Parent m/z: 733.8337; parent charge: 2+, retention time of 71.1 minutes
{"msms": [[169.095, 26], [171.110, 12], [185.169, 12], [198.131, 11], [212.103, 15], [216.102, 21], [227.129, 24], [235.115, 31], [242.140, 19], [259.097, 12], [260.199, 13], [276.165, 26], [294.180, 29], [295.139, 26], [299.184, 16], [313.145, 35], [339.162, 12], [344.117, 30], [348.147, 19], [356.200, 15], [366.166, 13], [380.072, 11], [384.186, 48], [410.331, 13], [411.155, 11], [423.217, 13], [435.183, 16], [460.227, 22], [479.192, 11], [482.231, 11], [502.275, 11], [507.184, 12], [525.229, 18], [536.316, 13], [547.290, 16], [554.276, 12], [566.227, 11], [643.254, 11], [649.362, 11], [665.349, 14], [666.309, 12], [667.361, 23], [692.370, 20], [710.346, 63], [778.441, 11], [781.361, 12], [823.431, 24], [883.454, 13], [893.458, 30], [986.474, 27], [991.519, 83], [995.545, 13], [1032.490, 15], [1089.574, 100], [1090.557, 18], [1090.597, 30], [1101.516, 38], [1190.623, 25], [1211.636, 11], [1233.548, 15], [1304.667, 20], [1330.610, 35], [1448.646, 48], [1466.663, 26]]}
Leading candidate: HPMDYYWWLR, 40%
Ions assigned:
b2 235.115
b3-H2O 348.147
b3 366.166
y5 823.431
y6 986.474
y7 1101.516
precursor 1466.663

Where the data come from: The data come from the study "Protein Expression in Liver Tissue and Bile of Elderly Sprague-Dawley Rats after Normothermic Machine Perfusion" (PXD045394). The sample was obtained from Rattus norvegicus. Sample details: strain: Sprague-Dawley; material: liver tissue. Proteins were cut into peptides with trypsin. The mass spectrometer used for acquisition was impact II.